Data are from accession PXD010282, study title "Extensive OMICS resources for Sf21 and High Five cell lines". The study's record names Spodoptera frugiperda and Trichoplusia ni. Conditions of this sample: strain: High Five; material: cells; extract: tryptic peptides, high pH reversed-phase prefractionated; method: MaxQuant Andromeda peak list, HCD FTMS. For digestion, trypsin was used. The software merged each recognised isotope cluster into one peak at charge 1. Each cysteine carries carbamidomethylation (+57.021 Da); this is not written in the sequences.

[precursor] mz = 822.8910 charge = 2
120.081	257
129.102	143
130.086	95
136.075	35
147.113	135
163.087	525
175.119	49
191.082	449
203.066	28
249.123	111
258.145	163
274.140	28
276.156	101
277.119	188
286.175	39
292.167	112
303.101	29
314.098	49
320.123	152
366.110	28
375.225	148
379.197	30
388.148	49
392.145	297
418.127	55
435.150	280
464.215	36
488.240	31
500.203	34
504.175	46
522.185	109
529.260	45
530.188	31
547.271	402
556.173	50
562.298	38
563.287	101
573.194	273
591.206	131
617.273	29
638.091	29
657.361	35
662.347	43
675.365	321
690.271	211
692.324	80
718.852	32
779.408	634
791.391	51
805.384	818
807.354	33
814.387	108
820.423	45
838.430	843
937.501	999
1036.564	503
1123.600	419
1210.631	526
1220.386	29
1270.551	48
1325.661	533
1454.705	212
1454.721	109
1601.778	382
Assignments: 120.08 imm F | 129.10 y1-18 | 130.09 y1-17 | 136.08 imm Y | 147.11 y1 | 163.09 a1 | 191.08 b1 | 203.07 int. DS | 258.15 y2-18 | 274.14 int. SSV | 276.16 y2 | 286.18 int. SVV | 292.17 int. YK | 320.12 b2 | 375.23 y3 | 435.15 b3 | 464.22 int. YKGD | 504.18 b4-18 | 522.19 b4 | 529.26 y5-18 | 547.27 y5 | 562.30 y10^2 | 591.21 b5-18 | 657.36 y6-18 | 675.37 y6 | 690.27 b6-18 | 718.85 y13-18^2 | 807.35 b7 | 814.39 precursor-17^2 | 820.42 y7-18 | 838.43 y7 | 937.50 y8 | 1036.56 y9 | 1123.60 y10 | 1210.63 y11 | 1270.55 b11 | 1325.66 y12 | 1454.71 y13
Call: (carb)-FEDSSVVYKGDVEK [probable]
Molecular formula: C72H109N17O27
Precursor mass error: -0.3 ppm
Matched intensity: 70%
Backbone bonds with an ion: 12 of 13
Source protein: Protein disulfide-isomerase (LOC113501793, A0A7E5WEJ6)
Position in protein: 211-224
Precursor neutral mass: 1643.767 Da
Order not fixed by the main ion series: G10-D11